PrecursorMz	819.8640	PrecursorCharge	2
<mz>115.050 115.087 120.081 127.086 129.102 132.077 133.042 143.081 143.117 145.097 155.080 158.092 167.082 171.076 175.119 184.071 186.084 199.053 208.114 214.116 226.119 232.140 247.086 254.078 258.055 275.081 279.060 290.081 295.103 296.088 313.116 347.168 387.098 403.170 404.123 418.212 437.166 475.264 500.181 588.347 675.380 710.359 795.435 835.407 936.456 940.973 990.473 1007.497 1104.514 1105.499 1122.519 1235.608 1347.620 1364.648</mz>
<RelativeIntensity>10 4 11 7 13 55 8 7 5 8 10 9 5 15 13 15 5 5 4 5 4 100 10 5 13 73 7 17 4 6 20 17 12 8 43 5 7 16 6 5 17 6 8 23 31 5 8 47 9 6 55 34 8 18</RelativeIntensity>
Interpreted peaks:
- y1, 175.12
- y2, 232.14
- y3, 347.17
- y4, 475.26
- y5, 588.35
- y6, 675.38
- y7, 835.41
- y7²⁺, 418.21
- y8, 936.46
- y9, 1007.50
- y10, 1122.52
- y11, 1235.61
- y12, 1364.65
- b2, 275.08
- b3, 404.12
- y1-NH3, 158.09
- y9-NH3, 990.47
- y10-H2O, 1104.51
- y10-NH3, 1105.50
- y12-NH3, 1347.62
- b2-NH3, 258.06
- b3-NH3, 387.10
- b4-NH3, 500.18
- a2, 247.09
- internal-C(cam)E, 290.08
- immonium C(cam), 133.04
ID: NC(cam)ELDATC(cam)SIKN(deam)GR
Probability correct: 99%
Alternative assignments: nothing close
Calculated monoisotopic mass: 1637.7138 Da; Precursor mass error: -0.2 ppm; Cleavages seen: 12 of 13; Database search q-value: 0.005; Source protein: Coagulation factor IX (F9, P16296)

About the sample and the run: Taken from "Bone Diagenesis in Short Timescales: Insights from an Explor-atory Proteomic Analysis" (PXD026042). The sample was taken from Rattus rattus. The sample: material: limb bone; extract: acid-insoluble guanidine hydrochloride extract. The digest was prepared with trypsin. Spectra were acquired on Q Exactive HF.